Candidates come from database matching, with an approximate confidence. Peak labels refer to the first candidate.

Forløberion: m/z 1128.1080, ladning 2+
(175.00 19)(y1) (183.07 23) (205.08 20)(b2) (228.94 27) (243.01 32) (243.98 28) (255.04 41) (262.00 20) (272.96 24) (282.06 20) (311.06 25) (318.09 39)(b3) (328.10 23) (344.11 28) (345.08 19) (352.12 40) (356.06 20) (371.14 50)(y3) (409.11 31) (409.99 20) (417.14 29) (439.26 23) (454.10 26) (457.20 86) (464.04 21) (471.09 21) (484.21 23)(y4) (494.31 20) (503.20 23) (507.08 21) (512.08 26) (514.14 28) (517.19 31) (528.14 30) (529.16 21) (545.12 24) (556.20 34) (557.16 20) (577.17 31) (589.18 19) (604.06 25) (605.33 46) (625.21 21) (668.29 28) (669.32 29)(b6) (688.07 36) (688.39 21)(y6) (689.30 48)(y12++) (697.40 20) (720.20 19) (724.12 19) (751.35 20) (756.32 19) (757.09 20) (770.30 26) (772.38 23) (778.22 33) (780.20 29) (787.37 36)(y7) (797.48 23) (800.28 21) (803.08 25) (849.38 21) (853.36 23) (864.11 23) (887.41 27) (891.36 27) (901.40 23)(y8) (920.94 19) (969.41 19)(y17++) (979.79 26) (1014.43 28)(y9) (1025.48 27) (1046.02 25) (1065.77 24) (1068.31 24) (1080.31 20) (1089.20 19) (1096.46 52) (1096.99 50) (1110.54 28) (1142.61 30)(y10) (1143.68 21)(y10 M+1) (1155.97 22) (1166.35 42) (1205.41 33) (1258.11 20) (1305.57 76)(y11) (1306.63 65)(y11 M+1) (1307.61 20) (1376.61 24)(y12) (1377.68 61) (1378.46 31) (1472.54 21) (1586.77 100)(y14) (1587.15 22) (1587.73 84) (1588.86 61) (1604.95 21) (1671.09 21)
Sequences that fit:
1. GFIFGM(ox)PLAYQLNVGFIPVR (99%)
Mods: oxidation on M6 | Share of listed intensity explained: 23% | Bonds covered: 13 of 19 | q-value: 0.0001 | From protein: Adenine phosphoribosyltransferase (apt, Q119D0) | Position in protein: 59-78 | Measured neutral mass: 2254.201 Da

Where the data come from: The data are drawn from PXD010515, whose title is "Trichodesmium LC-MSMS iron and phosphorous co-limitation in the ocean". Species: Trichodesmium erythraeum IMS101. Proteins were cut into peptides with trypsin. The spectra were recorded on Orbitrap Fusion. Fragment tolerance: 0.5 m/z.